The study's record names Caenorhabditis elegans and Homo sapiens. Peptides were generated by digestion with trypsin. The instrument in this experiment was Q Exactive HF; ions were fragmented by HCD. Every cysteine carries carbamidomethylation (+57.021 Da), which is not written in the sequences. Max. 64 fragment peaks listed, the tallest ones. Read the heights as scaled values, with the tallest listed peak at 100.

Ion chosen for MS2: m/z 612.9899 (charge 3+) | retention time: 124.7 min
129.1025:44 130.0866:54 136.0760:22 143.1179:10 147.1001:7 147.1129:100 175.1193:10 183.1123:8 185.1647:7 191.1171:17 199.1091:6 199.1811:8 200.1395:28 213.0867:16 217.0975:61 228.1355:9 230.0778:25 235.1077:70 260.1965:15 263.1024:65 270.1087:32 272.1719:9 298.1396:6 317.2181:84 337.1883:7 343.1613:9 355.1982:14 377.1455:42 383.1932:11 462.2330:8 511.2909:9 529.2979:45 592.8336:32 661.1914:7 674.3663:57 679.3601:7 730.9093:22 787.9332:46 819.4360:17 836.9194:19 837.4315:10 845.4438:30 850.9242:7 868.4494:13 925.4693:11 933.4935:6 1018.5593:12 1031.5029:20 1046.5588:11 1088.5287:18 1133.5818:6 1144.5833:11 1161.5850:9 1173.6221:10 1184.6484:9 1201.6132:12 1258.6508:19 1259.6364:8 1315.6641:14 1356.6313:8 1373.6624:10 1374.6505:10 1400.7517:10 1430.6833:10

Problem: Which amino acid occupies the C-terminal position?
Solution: Lysine (K).

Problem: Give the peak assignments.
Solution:
m/z 147.1129: y1 +K
m/z 260.1965: y2 +I
m/z 317.2181: y3 +G
m/z 529.2979: y5 +PD
m/z 592.8336: y11++
m/z 674.3663: y12++ +Y
m/z 730.9093: y13++ +L
m/z 787.9332: y14++ +N
m/z 845.4438: y15++ +D
m/z 263.1024: b2 +FD
m/z 377.1455: b3 +N
m/z 129.1025: y1-H2O
m/z 130.0866: y1-NH3
m/z 511.2909: y5-H2O
m/z 836.9194: b15-H2O++
m/z 235.1077: a2
m/z 200.1395: int NL-CO
m/z 213.0867: int PD
m/z 228.1355: int NL
m/z 230.0778: int DN
m/z 270.1087: int PDG
m/z 343.1613: int DNL
m/z 383.1932: int LPDG
m/z 136.0760: imm. Y

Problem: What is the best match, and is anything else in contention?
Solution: FDNLYGIRESLPDGIK - 0.99